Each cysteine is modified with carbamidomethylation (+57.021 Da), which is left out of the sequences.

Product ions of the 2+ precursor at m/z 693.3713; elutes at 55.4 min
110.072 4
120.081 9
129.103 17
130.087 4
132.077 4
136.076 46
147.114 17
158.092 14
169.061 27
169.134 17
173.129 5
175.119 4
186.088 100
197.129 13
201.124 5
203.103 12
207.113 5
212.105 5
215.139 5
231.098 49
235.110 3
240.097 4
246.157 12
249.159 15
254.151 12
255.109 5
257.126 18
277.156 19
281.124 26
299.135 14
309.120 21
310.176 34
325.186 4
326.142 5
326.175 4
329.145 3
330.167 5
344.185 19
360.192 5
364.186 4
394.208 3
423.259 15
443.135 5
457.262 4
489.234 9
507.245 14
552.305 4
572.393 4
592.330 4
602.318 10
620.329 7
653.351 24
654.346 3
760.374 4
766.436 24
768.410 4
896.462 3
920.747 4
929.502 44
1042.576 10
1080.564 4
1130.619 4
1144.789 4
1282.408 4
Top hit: ANASLYLTEIYK
Certainty: confident
Modifications: none
Calculated mass: 1384.7238 Da
Error: +3.0 ppm
Protein: Uncharacterized protein (HMPREF9195_01967, A0AA87TEH4)
Location: 36-47
Residues the ladder does not order: A1-N2
Peak assignments: 147.114: y1 | 310.176: y2 | 423.259: y3 | 552.305: y4 | 653.351: y5 | 766.436: y6 | 929.502: y7 | 1042.576: y8 | 186.088: b2 | 257.126: b3 | 129.103: y1-18 | 130.087: y1-17 | 169.061: b2-17 | 240.097: b3-17 | 326.142: b4-18 | 158.092: a2 | 173.129: int SL-28 | 197.129: int LT-18 | 201.124: int SL | 203.103: int TE-28 | 215.139: int LT | 231.098: int TE | 249.159: int LY-28 | 277.156: int LY | 364.186: int SLY | 507.245: int YLTE | 136.076: immonium Y

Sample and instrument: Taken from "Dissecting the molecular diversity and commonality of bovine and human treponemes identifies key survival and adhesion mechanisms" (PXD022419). Sample conditions: material: cell pellet. The digestion used trypsin. Tandem mass spectra were obtained on Q Exactive.